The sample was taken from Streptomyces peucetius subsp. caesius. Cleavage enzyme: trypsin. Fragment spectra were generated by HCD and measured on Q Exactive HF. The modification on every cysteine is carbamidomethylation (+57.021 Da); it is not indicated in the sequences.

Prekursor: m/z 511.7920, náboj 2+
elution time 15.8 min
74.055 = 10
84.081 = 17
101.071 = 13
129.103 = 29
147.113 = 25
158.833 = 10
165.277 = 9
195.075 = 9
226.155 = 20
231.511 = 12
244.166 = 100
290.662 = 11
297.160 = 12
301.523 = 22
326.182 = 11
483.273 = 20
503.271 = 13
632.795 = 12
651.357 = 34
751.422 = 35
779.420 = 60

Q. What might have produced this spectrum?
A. GRTPAPAQPK
Est. probability: 99%
Competing matches: none in contention

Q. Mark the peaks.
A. y2+ (244.166), b8+ (779.420), a8+ (751.422), b7+ (651.357), y1-H2O+ (129.103), y1+ (147.113), y2-H2O+ (226.155), immonium K-NH3 (84.081), immonium Q (101.071), b6++ (290.662), b7++ (326.182)

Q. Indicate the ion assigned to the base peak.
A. The peak at m/z 244.166 comes from y2+, that is, the last 2 residues (PK), charge 1+.

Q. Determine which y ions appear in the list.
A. y1 and y2.

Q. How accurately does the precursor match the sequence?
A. The error is +2.5 ppm relative to the theoretical m/z of 511.7907.